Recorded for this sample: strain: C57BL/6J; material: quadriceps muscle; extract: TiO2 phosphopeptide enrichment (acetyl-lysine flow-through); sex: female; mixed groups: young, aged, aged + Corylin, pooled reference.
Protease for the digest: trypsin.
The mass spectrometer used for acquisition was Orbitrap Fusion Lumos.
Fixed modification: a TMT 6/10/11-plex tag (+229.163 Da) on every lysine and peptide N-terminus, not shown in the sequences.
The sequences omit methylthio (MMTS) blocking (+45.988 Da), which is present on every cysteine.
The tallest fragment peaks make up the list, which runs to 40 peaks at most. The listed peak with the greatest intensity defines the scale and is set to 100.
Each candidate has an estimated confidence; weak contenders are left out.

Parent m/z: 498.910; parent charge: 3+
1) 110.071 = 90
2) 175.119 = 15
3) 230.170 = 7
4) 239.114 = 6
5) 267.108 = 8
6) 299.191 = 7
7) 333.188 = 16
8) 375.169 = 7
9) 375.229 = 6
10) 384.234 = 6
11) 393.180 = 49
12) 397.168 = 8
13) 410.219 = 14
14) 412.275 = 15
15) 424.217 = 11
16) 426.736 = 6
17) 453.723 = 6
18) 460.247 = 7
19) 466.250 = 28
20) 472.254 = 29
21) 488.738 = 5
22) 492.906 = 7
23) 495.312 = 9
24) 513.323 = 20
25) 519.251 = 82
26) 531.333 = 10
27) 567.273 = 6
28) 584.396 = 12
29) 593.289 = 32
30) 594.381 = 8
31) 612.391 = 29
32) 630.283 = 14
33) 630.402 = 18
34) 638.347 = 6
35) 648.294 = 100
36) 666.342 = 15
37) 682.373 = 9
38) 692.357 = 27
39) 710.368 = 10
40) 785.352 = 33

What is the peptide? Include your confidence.
S(ph)ITVHEGESAR [0.99]

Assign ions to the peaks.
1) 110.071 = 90 imm H
2) 175.119 = 15 y_1
3) 230.170 = 7 cleaved tag
4) 239.114 = 6 HE-CO internal
5) 267.108 = 8 HE internal
6) 299.191 = 7 unknown
7) 333.188 = 16 y_3
8) 375.169 = 7 unknown
9) 375.229 = 6 b_5-H3PO4²⁺
10) 384.234 = 6 unknown
11) 393.180 = 49 y_7²⁺
12) 397.168 = 8 b_1
13) 410.219 = 14 unknown
14) 412.275 = 15 b_2-H3PO4
15) 424.217 = 11 b_5²⁺
16) 426.736 = 6 unknown
17) 453.723 = 6 unknown
18) 460.247 = 7 unknown
19) 466.250 = 28 prec-H3PO4³⁺
20) 472.254 = 29 unknown
21) 488.738 = 5 b_6²⁺
22) 492.906 = 7 prec-H2O³⁺
23) 495.312 = 9 unknown
24) 513.323 = 20 b_3-H3PO4
25) 519.251 = 82 y_5
26) 531.333 = 10 unknown
27) 567.273 = 6 unknown
28) 584.396 = 12 unknown
29) 593.289 = 32 b_3-H2O
30) 594.381 = 8 unknown
31) 612.391 = 29 b_4-H3PO4
32) 630.283 = 14 y_6-H2O
33) 630.402 = 18 unknown
34) 638.347 = 6 unknown
35) 648.294 = 100 y_6
36) 666.342 = 15 unknown
37) 682.373 = 9 a_4
38) 692.357 = 27 b_4-H2O
39) 710.368 = 10 b_4
40) 785.352 = 33 y_7